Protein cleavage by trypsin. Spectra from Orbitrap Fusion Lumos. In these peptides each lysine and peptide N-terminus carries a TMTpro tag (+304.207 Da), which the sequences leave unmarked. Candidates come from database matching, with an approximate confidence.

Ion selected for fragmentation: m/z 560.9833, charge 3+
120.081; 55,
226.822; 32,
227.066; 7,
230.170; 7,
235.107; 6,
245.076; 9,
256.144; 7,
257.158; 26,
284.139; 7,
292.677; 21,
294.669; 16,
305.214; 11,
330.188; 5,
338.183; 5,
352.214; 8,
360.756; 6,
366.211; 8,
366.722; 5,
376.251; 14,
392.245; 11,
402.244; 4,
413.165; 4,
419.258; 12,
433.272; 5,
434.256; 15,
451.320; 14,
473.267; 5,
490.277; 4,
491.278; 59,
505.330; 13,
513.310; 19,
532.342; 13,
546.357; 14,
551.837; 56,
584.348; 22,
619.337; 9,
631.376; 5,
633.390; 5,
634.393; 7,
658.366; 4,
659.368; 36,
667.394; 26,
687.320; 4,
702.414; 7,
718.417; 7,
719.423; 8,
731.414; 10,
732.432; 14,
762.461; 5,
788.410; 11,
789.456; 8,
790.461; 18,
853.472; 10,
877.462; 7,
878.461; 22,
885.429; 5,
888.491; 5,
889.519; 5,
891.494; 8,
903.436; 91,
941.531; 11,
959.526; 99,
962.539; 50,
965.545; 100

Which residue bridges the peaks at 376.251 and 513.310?
Measured gap 137.059 versus residue mass 137.059: a match to histidine (H).

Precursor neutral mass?
Computed: 1679.928 Da. Method: (m/z − 1.00728) × 3.

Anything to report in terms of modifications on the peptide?
No, none.

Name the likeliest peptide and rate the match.
AHAFPWSEK
Estimated confidence: 0.99

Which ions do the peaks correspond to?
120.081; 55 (F immonium),
226.822; 32 (?),
227.066; 7 (?),
230.170; 7 (?),
235.107; 6 (?),
245.076; 9 (?),
256.144; 7 (?),
257.158; 26 (b2^2),
284.139; 7 (?),
292.677; 21 (b3^2),
294.669; 16 (?),
305.214; 11 (tag ion),
330.188; 5 (?),
338.183; 5 (?),
352.214; 8 (?),
360.756; 6 (?),
366.211; 8 (b4^2),
366.722; 5 (?),
376.251; 14 (b1),
392.245; 11 (?),
402.244; 4 (?),
413.165; 4 (?),
419.258; 12 (?),
433.272; 5 (?),
434.256; 15 (?),
451.320; 14 (y1),
473.267; 5 (?),
490.277; 4 (?),
491.278; 59 (?),
505.330; 13 (?),
513.310; 19 (b2),
532.342; 13 (?),
546.357; 14 (?),
551.837; 56 (?),
584.348; 22 (b3),
619.337; 9 (?),
631.376; 5 (?),
633.390; 5 (?),
634.393; 7 (?),
658.366; 4 (?),
659.368; 36 (?),
667.394; 26 (y3),
687.320; 4 (?),
702.414; 7 (?),
718.417; 7 (?),
719.423; 8 (?),
731.414; 10 (b4),
732.432; 14 (?),
762.461; 5 (?),
788.410; 11 (?),
789.456; 8 (?),
790.461; 18 (?),
853.472; 10 (y4),
877.462; 7 (?),
878.461; 22 (?),
885.429; 5 (?),
888.491; 5 (?),
889.519; 5 (?),
891.494; 8 (?),
903.436; 91 (?),
941.531; 11 (?),
959.526; 99 (?),
962.539; 50 (?),
965.545; 100 (?)

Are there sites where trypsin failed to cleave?
The peptide contains none.